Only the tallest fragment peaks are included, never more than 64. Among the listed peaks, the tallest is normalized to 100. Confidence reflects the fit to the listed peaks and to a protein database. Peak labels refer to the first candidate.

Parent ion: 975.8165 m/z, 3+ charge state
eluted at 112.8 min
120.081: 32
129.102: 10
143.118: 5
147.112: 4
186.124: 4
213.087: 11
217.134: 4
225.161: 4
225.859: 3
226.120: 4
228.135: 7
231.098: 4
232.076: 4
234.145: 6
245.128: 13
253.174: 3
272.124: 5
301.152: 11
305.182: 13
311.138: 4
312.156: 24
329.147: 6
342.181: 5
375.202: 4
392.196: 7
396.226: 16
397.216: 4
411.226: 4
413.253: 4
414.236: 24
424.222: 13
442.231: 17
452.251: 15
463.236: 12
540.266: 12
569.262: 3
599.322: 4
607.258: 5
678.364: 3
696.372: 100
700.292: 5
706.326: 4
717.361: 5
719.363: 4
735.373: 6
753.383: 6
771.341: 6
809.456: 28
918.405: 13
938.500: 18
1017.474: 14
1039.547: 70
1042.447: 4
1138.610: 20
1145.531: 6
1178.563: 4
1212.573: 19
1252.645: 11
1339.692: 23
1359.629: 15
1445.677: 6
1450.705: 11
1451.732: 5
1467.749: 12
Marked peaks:
| m/z | ion |
|---|---|
| 147.112 | y1 |
| 234.145 | y2 |
| 305.182 | y3 |
| 452.251 | y4 |
| 599.322 | y5 |
| 696.372 | y6 |
| 809.456 | y7 |
| 938.500 | y8 |
| 1039.547 | y9 |
| 1138.610 | y10 |
| 1339.692 | y12 |
| 1467.749 | y13 |
| 442.231 | b5 |
| 753.383 | b8 |
| 1359.629 | b13 |
| 129.102 | y1-H2O |
| 678.364 | y6-H2O |
| 396.226 | y7-H2O(2+) |
| 424.222 | b5-H2O |
| 735.373 | b8-H2O |
| 143.118 | a2 |
| 414.236 | a5 |
| 213.087 | internal-PD |
| 217.134 | internal-PF-CO |
| 228.135 | internal-VQ |
| 231.098 | internal-TE |
| 232.076 | internal-C(cam)A |
| 245.128 | internal-PF |
| 272.124 | internal-N(deam)GV |
| 301.152 | internal-SNV |
| 312.156 | internal-VPD |
| 375.202 | internal-FVQ |
| 392.196 | internal-PFF |
| 411.226 | internal-VPDV |
| 463.236 | internal-PFFA |
| 540.266 | internal-PDVVE |
| 120.081 | imm(F) |
Likeliest peptide: GLN(deam)GVPDVVEC(cam)AFVQSNVTELPFFASK, probability 80%
Precursor neutral mass: 2924.428 Da

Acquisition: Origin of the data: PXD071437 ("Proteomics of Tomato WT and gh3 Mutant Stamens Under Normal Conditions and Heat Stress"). Organism of origin: Solanum lycopersicum. The sample was digested using trypsin. The instrument was Q Exactive.